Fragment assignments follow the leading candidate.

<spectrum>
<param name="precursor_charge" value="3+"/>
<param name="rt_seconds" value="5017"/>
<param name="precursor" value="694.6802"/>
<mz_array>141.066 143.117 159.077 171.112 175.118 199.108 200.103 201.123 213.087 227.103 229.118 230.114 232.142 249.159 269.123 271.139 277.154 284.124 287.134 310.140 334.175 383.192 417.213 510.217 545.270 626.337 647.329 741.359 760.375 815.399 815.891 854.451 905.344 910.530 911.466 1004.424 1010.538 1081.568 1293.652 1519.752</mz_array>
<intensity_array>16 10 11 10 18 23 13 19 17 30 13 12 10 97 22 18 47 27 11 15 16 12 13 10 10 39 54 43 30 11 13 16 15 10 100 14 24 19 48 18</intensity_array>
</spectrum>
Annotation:
  141.066 int. GT-H2O
  143.117 int. LG-CO
  159.077 int. GT
  171.112 int. LG
  175.118 y1+
  199.108 int. PE-CO
  201.123 int. LD-CO
  213.087 int. PD
  227.103 int. PE
  229.118 int. LD
  230.114 int. TQ
  249.159 a2+
  269.123 int. GTQ-H2O
  277.154 b2+
  284.124 int. PDA
  287.134 int. GTQ
  334.175 b3+
  383.192 int. PDAV
  417.213 b4-H2O+
  510.217 int. PEPDA
  545.270 b5-H2O+
  626.337 y5+
  647.329 y12++
  741.359 y6+
  760.375 y14++
  815.399 y15-H2O++
  815.891 y15-NH3++
  854.451 y7+
  911.466 y8+
  1010.538 y9+
  1081.568 y10+
  1293.652 y12+
  1519.752 y14+
Suggested sequence: YLGTQPEPDAVGLDSGH[Carbamidomethyl]IR (70%); or anything else (30%)

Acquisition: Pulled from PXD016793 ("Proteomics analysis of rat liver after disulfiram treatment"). The analysed material came from Rattus norvegicus. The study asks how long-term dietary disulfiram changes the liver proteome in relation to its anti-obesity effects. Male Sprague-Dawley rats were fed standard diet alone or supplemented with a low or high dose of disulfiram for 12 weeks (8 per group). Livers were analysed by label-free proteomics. Conditions of this sample: strain: Sprague-Dawley; material: liver; treatment: none (standard diet alone); dose: 0 mg/kg body weight; medium: standard diet; time: 12 weeks. Protease for the digest: trypsin. These are HCD spectra acquired on Q Exactive.